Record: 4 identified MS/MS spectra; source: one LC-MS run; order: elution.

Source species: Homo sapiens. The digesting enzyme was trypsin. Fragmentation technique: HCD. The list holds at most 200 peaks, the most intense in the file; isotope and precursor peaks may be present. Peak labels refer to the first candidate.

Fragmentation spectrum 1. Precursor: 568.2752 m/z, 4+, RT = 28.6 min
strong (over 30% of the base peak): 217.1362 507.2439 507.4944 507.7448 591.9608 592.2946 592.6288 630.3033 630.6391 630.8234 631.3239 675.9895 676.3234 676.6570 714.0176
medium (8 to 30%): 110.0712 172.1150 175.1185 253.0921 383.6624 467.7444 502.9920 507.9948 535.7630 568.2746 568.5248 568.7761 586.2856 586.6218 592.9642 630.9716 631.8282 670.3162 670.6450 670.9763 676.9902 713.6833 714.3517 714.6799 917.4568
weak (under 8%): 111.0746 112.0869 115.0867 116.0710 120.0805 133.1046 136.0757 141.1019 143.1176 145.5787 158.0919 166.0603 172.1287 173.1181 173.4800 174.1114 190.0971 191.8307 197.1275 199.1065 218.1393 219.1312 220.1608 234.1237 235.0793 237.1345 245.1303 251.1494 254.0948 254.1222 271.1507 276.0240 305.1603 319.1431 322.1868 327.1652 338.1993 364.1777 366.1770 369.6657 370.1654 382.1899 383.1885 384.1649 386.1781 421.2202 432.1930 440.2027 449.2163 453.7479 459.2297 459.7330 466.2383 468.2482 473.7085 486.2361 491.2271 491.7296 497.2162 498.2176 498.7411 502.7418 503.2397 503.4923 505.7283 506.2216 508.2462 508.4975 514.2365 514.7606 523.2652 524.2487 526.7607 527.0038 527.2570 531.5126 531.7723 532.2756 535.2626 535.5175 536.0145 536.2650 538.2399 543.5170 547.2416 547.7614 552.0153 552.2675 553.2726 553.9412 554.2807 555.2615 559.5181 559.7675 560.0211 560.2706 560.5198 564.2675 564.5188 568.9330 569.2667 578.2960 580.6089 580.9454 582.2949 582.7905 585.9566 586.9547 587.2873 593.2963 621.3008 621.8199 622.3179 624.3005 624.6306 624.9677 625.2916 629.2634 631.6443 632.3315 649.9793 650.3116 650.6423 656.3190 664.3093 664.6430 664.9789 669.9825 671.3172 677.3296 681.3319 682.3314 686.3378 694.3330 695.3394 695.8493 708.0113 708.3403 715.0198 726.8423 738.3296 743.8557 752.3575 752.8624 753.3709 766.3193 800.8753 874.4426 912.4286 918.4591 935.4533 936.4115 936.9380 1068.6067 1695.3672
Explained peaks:
m/z 591.96: y15+++
m/z 592.29: y15+++ isotope
m/z 676.32: y17+++ isotope
m/z 507.49: y17++++ isotope
m/z 675.99: y17+++
m/z 507.24: y17++++
m/z 676.66: y17+++ 2nd isotope
m/z 507.74: y17++++ 2nd isotope
m/z 630.82: y11++
m/z 592.63: y15+++ 2nd isotope
m/z 630.64: y16+++ isotope
m/z 631.32: y11++ isotope
m/z 217.14: a2
m/z 630.30: y16+++
m/z 714.02: y18+++ isotope
m/z 630.97: y16+++ 2nd isotope
m/z 676.99: y17+++ 3rd isotope
m/z 110.07: immonium H
m/z 713.68: y18+++
m/z 507.99: y17++++ 3rd isotope
m/z 253.09: internal-HD
m/z 714.35: y18+++ 2nd isotope
m/z 592.96: y15+++ 3rd isotope
m/z 631.83: y11++ 2nd isotope
m/z 568.52: prec++++ isotope
m/z 175.12: y1
m/z 467.74: y8++
m/z 568.27: prec++++
m/z 568.78: prec++++ 2nd isotope
m/z 917.46: y8-NH3
m/z 714.68: y18+++ 3rd isotope
m/z 120.08: immonium F
m/z 497.22: b4
m/z 535.52: y18++++
m/z 752.86: y13++ isotope
m/z 752.36: y13++
m/z 468.25: y8++ isotope
m/z 582.29: y10++
m/z 681.33: y6
m/z 382.19: b3
m/z 918.46: y8-NH3 isotope
m/z 664.31: y6-NH3
m/z 553.27: y5
m/z 364.18: b3-H2O
m/z 514.24: internal-NRNE
m/z 251.15: internal-LH
m/z 245.13: b2
m/z 531.77: y9++
m/z 218.14: a2 isotope
m/z 466.24: y4
m/z 459.23: y8-NH3++
m/z 686.34: y12-H2O++
m/z 632.33: y11++ 3rd isotope
m/z 254.09: internal-HD isotope
m/z 622.32: y11-NH3++
m/z 158.09: y1-NH3
m/z 621.82: y11-H2O++
m/z 682.33: y6 isotope
m/z 505.73: b8++
m/z 695.34: y12++
m/z 753.37: y13++ 2nd isotope
m/z 743.86: y13-NH3++
m/z 459.73: y8-NH3++ isotope
m/z 449.22: y4-NH3
m/z 532.28: y9++ isotope
m/z 621.30: b16+++
m/z 553.94: y14+++
m/z 112.09: immonium R-NH3
m/z 498.22: b4 isotope
m/z 327.17: internal-PTQ
m/z 322.19: y2
m/z 523.27: y9-NH3++
m/z 535.26: y5-H2O
m/z 271.15: internal-NR
m/z 432.19: b7-H2O++
m/z 366.18: internal-LHD
m/z 305.16: y2-NH3
m/z 386.18: internal-DNR
m/z 199.11: internal-PT
m/z 111.07: immonium H isotope
Proposed peptide: MLHDNRNEPTQPRQSGSFR
Confidence: 0.99

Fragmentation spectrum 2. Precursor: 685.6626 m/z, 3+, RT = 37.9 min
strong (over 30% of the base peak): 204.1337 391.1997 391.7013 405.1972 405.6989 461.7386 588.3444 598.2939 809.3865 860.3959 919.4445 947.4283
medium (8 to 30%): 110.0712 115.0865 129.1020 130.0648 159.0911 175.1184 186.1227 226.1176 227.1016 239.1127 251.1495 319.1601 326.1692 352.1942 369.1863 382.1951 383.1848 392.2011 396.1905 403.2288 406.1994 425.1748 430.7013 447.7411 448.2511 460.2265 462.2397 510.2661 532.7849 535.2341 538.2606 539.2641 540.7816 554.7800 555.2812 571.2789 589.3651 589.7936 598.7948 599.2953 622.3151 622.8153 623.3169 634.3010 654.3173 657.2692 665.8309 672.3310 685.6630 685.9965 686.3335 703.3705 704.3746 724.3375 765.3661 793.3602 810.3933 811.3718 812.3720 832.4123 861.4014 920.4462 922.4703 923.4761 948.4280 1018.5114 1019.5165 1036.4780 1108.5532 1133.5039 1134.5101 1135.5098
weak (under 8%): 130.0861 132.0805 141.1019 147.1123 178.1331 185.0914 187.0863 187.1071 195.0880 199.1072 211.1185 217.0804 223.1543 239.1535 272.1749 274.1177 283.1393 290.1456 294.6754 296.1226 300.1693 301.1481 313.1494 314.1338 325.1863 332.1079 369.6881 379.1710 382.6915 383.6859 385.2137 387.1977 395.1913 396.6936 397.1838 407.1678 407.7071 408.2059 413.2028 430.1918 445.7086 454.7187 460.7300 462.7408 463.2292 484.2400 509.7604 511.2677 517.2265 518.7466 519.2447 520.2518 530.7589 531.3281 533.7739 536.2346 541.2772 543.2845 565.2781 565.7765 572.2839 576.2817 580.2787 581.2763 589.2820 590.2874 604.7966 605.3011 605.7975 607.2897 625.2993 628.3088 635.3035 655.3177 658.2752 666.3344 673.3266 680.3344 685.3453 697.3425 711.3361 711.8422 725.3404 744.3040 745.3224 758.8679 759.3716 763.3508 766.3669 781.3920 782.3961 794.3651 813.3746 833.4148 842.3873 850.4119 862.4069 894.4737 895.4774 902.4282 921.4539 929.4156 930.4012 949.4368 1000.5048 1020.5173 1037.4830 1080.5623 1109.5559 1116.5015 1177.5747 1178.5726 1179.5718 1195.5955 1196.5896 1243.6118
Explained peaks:
m/z 405.20: b7++
m/z 860.40: y8
m/z 809.39: b7
m/z 461.74: b8++
m/z 947.43: y9
m/z 405.70: b7++ isotope
m/z 598.29: b10++
m/z 204.13: y2
m/z 110.07: immonium H
m/z 535.23: y5
m/z 634.30: y6
m/z 462.24: b8++ isotope
m/z 1133.50: y10
m/z 598.79: b10++ isotope
m/z 159.09: immonium W
m/z 922.47: b8
m/z 861.40: y8 isotope
m/z 810.39: b7 isotope
m/z 1134.51: y10 isotope
m/z 129.10: y1-H2O
m/z 571.28: b5
m/z 672.33: b6
m/z 948.43: y9 isotope
m/z 396.19: b7-H2O++
m/z 657.27: internal-PQ[+0.9840]VSED
m/z 227.10: internal-PQ[+0.9840]
m/z 686.00: prec+++ isotope
m/z 352.19: internal-THL
m/z 654.32: b6-H2O
m/z 319.16: y3
m/z 239.11: internal-TH
m/z 685.66: prec+++
m/z 430.70: y8++
m/z 326.17: internal-PQ[+0.9840]V
m/z 923.48: b8 isotope
m/z 554.78: b9++
m/z 686.33: prec+++ 2nd isotope
m/z 425.17: internal-GETH
m/z 186.12: y2-H2O
m/z 251.15: internal-HL
m/z 406.20: b7++ 2nd isotope
m/z 599.30: b10++ 2nd isotope
m/z 1108.55: b9
m/z 555.28: b9++ isotope
m/z 1135.51: y10 2nd isotope
m/z 1177.57: b10-H2O
m/z 413.20: internal-SPQ[+0.9840]V
m/z 396.69: b7-H2O++ isotope
m/z 763.35: y7
m/z 949.44: y9 2nd isotope
m/z 536.23: y5 isotope
m/z 711.34: b12++
m/z 635.30: y6 isotope
m/z 894.47: a8
m/z 929.42: y9-H2O
m/z 314.13: internal-SPQ[+0.9840]
m/z 781.39: a7
m/z 862.41: y8 2nd isotope
m/z 658.28: internal-PQ[+0.9840]VSED isotope
m/z 842.39: y8-H2O
m/z 711.84: b12++ isotope
m/z 462.74: b8++ 2nd isotope
m/z 199.11: internal-PQ[+0.9840]-CO
m/z 385.21: b3
m/z 1178.57: b10-H2O isotope
m/z 272.17: internal-LW-CO
m/z 300.17: internal-LW
m/z 1109.56: b9 isotope
m/z 572.28: b5 isotope
m/z 930.40: y9-NH3
m/z 223.15: internal-HL-CO
m/z 782.40: a7 isotope
m/z 895.48: a8 isotope
m/z 543.28: a5
m/z 187.11: y2-NH3
m/z 217.08: internal-SE
m/z 430.19: y4-H2O
m/z 185.09: internal-SP
m/z 332.11: internal-SED
m/z 517.23: y5-H2O
m/z 274.12: internal-WS
m/z 211.12: internal-TH-CO
m/z 130.09: y1-NH3
m/z 296.12: internal-SPQ[+0.9840]-H2O
m/z 147.11: y1
m/z 301.15: y3-H2O
m/z 655.32: b6-H2O isotope
m/z 1179.57: b10-H2O 2nd isotope
Proposed peptide: IDRGETHLWSPQ[+0.9840]VSEDGK
Confidence: 0.99

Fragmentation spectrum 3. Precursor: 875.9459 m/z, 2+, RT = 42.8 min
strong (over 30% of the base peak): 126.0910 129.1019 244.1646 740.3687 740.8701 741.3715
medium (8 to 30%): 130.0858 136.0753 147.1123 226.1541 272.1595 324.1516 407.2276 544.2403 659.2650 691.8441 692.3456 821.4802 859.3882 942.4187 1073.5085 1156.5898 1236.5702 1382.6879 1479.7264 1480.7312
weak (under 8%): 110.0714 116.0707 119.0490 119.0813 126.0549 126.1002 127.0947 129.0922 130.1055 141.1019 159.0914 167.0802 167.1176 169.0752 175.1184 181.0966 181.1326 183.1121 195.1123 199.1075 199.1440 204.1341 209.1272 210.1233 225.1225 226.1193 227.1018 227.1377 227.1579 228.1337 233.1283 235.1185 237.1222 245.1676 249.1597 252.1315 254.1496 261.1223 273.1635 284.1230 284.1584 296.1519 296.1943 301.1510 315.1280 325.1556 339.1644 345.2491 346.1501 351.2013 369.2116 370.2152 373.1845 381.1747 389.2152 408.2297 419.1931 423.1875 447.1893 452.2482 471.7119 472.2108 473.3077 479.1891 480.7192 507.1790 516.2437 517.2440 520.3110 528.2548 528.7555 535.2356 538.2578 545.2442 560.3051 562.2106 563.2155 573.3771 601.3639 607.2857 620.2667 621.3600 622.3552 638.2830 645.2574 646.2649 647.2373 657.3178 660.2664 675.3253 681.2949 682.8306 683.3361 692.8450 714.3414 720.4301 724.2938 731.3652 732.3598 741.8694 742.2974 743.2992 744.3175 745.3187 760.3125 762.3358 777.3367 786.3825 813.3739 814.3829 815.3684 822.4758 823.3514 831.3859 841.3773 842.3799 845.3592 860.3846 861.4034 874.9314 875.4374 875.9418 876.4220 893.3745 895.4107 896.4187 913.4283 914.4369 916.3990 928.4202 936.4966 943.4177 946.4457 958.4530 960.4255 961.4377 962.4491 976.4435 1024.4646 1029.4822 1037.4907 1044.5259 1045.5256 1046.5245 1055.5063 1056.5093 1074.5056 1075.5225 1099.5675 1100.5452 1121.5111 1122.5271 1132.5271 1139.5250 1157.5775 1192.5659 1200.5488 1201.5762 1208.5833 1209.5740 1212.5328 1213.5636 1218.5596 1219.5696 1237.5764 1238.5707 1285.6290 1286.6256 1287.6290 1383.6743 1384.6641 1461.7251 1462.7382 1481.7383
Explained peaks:
m/z 740.37: y13++
m/z 244.16: y2
m/z 740.87: y13++ isotope
m/z 129.10: y1-H2O
m/z 741.37: y13++ 2nd isotope
m/z 226.15: y2-H2O
m/z 659.27: internal-PPEGYD
m/z 407.23: y3
m/z 1479.73: y13
m/z 136.08: immonium Y
m/z 691.84: y12++
m/z 147.11: y1
m/z 272.16: b2
m/z 1480.73: y13 isotope
m/z 692.35: y12++ isotope
m/z 1382.69: y12
m/z 544.24: internal-PPEGY
m/z 130.09: y1-NH3
m/z 1156.59: y10
m/z 821.48: y7
m/z 245.17: y2 isotope
m/z 351.20: b3-H2O
m/z 1481.74: y13 2nd isotope
m/z 227.10: internal-PE
m/z 660.27: internal-PPEGYD isotope
m/z 562.21: internal-PEGYD
m/z 199.11: internal-PE-CO
m/z 621.36: y5
m/z 195.11: internal-PP
m/z 369.21: b3
m/z 381.17: internal-PPEG
m/z 936.50: y8
m/z 167.12: internal-PP-CO
m/z 692.85: y12++ 2nd isotope
m/z 408.23: y3 isotope
m/z 284.12: internal-PEG
m/z 1099.57: y9
m/z 1285.63: y11
m/z 875.94: prec++
m/z 130.11: y1-H2O isotope
m/z 227.14: y2-NH3
m/z 520.31: y4
m/z 227.16: y2-H2O isotope
m/z 720.43: y6
m/z 261.12: internal-YP
m/z 741.87: y13++ 3rd isotope
m/z 1461.73: y13-H2O
m/z 254.15: b2-H2O
m/z 447.19: internal-PEGY
m/z 233.13: internal-YP-CO
m/z 1213.56: b11-H2O
m/z 116.07: a1
m/z 731.37: y13-H2O++
m/z 1287.63: y11 2nd isotope
m/z 1286.63: y11 isotope
m/z 1462.74: y13-H2O isotope
m/z 563.22: internal-PEGYD isotope
m/z 370.22: b3 isotope
m/z 607.29: b11-H2O++
m/z 545.24: internal-PPEGY isotope
m/z 683.34: y12-NH3++
m/z 273.16: b2 isotope
m/z 682.83: y12-H2O++
m/z 389.22: y3-H2O
m/z 452.25: internal-KPPE
Proposed peptide: [+42.0106]-TKPPEGYDTVTLYPK
Confidence: 0.99

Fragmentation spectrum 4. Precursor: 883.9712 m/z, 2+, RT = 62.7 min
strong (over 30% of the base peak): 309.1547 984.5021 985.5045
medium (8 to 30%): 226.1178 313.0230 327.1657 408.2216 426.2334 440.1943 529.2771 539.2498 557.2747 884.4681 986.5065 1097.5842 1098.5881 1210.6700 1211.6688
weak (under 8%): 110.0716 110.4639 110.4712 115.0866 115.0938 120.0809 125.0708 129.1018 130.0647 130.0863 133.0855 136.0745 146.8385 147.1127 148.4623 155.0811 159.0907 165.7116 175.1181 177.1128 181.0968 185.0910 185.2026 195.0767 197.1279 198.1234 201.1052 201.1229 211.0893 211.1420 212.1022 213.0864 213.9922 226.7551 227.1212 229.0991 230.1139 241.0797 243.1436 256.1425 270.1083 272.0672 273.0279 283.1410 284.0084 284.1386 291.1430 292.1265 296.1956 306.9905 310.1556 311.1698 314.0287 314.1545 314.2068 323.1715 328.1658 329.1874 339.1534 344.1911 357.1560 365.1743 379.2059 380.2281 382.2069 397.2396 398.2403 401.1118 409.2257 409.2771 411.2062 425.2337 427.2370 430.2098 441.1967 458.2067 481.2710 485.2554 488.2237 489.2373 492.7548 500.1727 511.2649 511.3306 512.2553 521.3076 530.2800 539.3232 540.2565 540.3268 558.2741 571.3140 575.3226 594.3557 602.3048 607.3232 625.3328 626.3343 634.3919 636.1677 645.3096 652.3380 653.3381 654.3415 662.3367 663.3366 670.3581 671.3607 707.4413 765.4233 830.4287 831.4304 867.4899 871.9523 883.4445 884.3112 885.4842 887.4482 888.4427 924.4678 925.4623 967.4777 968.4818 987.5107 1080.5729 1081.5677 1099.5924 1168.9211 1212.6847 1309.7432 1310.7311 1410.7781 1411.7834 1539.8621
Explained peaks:
m/z 984.50: y9
m/z 985.50: y9 isotope
m/z 309.15: internal-PQT-H2O
m/z 1210.67: y11
m/z 1097.58: y10
m/z 226.12: internal-PQ
m/z 1098.59: y10 isotope
m/z 1211.67: y11 isotope
m/z 986.51: y9 2nd isotope
m/z 327.17: internal-PQT
m/z 440.19: b4-H2O
m/z 426.23: internal-PQTV
m/z 557.27: b5
m/z 529.28: a5
m/z 652.34: b6-H2O
m/z 1099.59: y10 2nd isotope
m/z 662.34: y5
m/z 887.45: y8
m/z 357.16: b3
m/z 120.08: immonium F
m/z 830.43: y7
m/z 670.36: b6
m/z 1411.78: y13 isotope
m/z 212.10: internal-QT-H2O
m/z 175.12: y1
m/z 458.21: b4
m/z 967.48: y9-NH3
m/z 1309.74: y12
m/z 310.16: internal-PQT-H2O isotope
m/z 663.34: y5 isotope
m/z 1410.78: y13
m/z 427.24: internal-PQTV isotope
m/z 968.48: y9-NH3 isotope
m/z 201.12: internal-TV
m/z 227.12: internal-PQ isotope
m/z 831.43: y7 isotope
m/z 671.36: b6 isotope
m/z 314.21: internal-TVI
m/z 558.27: b5 isotope
m/z 530.28: a5 isotope
m/z 987.51: y9 3rd isotope
m/z 645.31: y5-NH3
m/z 230.11: internal-QT
m/z 488.22: internal-PWGF
m/z 198.12: internal-PQ-CO
m/z 765.42: b7-H2O
m/z 441.20: b4-H2O isotope
m/z 284.14: internal-PW
m/z 379.21: y3
m/z 323.17: internal-PGPA
m/z 155.08: internal-PG
m/z 492.75: y9++
m/z 201.11: a2
m/z 430.21: a4
m/z 296.20: internal-TVI-H2O
m/z 229.10: b2
m/z 1081.57: y10-NH3 isotope
m/z 328.17: internal-PQT isotope
m/z 211.09: b2-H2O
m/z 1080.57: y10-NH3
m/z 653.34: b6-H2O isotope
m/z 256.14: internal-PW-CO
m/z 159.09: immonium W
m/z 211.14: internal-LP
Proposed peptide: MPQTVILPGPAPWGFR
Confidence: 0.99